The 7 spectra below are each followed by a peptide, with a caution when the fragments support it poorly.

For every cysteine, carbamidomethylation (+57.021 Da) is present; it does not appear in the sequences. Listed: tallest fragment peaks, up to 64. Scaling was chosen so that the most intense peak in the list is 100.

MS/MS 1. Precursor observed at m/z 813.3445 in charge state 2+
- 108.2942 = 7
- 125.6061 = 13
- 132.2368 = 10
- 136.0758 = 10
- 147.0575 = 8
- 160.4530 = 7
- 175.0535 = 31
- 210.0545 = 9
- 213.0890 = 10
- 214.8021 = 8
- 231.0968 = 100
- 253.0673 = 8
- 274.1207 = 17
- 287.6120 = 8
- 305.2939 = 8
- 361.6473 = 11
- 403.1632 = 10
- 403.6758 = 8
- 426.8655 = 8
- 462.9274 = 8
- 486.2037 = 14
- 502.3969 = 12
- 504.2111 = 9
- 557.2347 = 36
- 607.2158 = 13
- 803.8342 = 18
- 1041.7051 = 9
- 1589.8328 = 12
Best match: [Carbamyl]-MVETALTPDACYPD, low, 40%
Measured neutral mass: 1624.674 Da
Explained peaks: 136.0758 is Imm-Y | 147.0575 is a1 | 175.0535 is b1 | 213.0890 is y2-H2O | 231.0968 is y2 | 274.1207 is b2 | 403.1632 is b3 | 486.2037 is b4-H2O | 504.2111 is b4 | 557.2347 is b5-H2O | 607.2158 is y5-H2O

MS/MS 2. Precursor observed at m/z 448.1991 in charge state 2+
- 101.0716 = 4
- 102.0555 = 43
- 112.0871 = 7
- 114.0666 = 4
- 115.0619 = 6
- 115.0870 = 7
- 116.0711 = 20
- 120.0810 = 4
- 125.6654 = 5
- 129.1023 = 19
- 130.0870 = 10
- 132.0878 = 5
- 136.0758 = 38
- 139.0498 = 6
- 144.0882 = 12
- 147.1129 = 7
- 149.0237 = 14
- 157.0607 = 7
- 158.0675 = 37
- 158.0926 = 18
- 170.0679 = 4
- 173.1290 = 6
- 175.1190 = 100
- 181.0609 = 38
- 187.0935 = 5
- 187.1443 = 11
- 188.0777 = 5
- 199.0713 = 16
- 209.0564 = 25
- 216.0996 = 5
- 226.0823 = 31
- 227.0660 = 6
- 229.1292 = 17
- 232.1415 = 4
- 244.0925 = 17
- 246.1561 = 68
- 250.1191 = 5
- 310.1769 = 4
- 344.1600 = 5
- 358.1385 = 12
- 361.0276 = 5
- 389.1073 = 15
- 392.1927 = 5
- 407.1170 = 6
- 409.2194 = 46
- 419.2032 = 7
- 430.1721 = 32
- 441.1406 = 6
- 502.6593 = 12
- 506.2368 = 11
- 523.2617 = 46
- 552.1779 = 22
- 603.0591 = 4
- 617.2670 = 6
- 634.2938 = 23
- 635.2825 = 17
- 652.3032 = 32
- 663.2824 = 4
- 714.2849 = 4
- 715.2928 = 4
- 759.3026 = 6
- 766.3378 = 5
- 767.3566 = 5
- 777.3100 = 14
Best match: ENENYAR, very high, 99%
Error: +0.5 ppm | Measured neutral mass: 894.384 Da
Explained peaks: 102.0555 is a1 | 112.0871 is Imm-R-NH3 | 136.0758 is Imm-Y | 158.0926 is y1-NH3 | 175.1190 is y1 | 216.0996 is a2 | 226.0823 is b2-H2O | 227.0660 is b2-NH3 | 229.1292 is y2-NH3 | 244.0925 is b2 | 246.1561 is y2 | 358.1385 is NEN internal | 392.1927 is y3-NH3 | 409.2194 is y3 | 506.2368 is y4-NH3 | 523.2617 is y4 | 634.2938 is y5-H2O | 635.2825 is y5-NH3 | 652.3032 is y5

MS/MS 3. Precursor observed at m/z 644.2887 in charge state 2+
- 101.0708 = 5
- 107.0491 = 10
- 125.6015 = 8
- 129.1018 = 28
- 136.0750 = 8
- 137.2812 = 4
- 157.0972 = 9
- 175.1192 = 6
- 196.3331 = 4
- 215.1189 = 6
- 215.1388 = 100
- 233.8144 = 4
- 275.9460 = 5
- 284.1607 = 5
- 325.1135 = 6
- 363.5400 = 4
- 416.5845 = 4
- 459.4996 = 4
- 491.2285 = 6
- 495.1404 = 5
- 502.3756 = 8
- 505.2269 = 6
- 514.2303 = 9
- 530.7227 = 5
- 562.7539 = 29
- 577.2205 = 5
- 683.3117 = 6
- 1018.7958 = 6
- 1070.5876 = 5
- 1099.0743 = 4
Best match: LTDQM[Oxidation]TFMER, low, 45%
Measured neutral mass: 1286.563 Da
Explained peaks: 101.0708 is Imm-Q | 175.1192 is y1 | 215.1388 is b2 | 683.3117 is y5

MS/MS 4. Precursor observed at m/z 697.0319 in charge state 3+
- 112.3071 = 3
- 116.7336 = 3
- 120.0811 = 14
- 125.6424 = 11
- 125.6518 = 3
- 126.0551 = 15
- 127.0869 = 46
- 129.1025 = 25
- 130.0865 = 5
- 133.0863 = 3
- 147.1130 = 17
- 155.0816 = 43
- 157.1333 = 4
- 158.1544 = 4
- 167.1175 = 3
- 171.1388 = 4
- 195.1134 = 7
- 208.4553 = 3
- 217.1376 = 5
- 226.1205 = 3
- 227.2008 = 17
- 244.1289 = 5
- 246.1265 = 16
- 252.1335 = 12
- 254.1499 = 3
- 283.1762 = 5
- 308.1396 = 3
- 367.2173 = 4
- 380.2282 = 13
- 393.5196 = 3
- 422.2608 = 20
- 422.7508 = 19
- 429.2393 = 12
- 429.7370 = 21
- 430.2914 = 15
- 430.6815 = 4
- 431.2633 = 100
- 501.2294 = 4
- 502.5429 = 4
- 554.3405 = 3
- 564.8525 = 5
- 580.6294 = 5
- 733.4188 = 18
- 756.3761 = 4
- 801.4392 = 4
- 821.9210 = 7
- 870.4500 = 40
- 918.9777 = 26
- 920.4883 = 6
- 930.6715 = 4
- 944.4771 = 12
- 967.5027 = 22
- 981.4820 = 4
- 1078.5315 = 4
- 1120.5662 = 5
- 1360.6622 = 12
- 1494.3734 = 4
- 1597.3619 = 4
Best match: GPPGPMGLTGRPGPVGGPGSSGAK via the M+1 peak, very low, 35%
Measured neutral mass: 2088.074 Da (M+1 peak)
Explained peaks: 127.0869 is a2 | 129.1025 is y1-H2O | 130.0865 is y1-NH3 | 147.1130 is y1 | 155.0816 is b2 | 252.1335 is b3 | 254.1499 is GPV internal | 918.9777 is y21++ | 967.5027 is y22++

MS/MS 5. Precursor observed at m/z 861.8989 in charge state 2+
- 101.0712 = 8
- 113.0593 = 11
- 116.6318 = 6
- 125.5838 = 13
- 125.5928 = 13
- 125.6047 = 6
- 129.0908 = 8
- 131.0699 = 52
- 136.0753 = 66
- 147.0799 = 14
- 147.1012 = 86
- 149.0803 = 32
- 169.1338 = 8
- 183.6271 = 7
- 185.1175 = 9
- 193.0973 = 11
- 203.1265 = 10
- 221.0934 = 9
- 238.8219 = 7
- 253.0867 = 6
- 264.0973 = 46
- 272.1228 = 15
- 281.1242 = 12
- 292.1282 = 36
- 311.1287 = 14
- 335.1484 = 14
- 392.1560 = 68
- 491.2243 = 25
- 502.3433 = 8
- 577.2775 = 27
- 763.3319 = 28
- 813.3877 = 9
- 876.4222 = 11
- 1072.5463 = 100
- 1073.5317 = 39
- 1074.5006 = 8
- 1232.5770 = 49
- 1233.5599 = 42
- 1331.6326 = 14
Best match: [Carbamyl]-GYQVCPVLADIECR, high, 85%
Error: -1.9 ppm | Measured neutral mass: 1721.783 Da
Explained peaks: 101.0712 is Imm-Q | 136.0753 is Imm-Y | 264.0973 is b2 | 292.1282 is YQ internal | 335.1484 is y2 | 392.1560 is b3 | 491.2243 is b4 | 577.2775 is y4 | 763.3319 is y6 | 876.4222 is y7 | 1072.5463 is y9 | 1232.5770 is y10 | 1331.6326 is y11

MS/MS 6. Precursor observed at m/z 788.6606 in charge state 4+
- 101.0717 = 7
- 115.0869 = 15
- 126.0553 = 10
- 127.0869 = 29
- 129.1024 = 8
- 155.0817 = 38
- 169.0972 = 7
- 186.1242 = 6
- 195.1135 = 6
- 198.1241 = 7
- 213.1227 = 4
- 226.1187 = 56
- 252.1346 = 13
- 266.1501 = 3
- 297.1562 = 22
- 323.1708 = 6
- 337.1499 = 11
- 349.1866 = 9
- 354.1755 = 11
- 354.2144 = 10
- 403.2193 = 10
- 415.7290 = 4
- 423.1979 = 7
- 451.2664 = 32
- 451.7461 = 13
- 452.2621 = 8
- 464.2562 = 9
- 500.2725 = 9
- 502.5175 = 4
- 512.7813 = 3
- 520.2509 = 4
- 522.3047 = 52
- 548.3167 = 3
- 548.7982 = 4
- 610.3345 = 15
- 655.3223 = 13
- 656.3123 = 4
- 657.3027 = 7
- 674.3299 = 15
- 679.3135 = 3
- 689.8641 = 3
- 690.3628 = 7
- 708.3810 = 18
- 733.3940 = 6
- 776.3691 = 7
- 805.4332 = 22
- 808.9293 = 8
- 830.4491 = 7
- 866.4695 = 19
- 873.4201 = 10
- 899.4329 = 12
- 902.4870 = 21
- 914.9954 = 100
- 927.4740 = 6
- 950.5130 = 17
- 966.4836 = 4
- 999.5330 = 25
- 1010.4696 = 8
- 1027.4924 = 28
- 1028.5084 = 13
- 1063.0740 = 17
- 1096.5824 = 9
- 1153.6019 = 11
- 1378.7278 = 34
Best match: none found
Measured neutral mass: 3150.613 Da

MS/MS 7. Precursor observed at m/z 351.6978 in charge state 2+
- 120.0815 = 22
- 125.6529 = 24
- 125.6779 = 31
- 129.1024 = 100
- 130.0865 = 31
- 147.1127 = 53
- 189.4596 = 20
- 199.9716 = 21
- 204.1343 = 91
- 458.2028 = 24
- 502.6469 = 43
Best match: KGAGGQGK, moderate, 65%
Measured neutral mass: 701.381 Da
Explained peaks: 129.1024 is y1-H2O | 130.0865 is y1-NH3 | 147.1127 is y1 | 204.1343 is y2

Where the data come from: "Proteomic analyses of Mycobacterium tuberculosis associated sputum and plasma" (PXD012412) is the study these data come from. Species listed for the study: Mycobacterium tuberculosis and Homo sapiens. The protein sample was treated with trypsin for digestion. Acquisition: HCD on Q Exactive.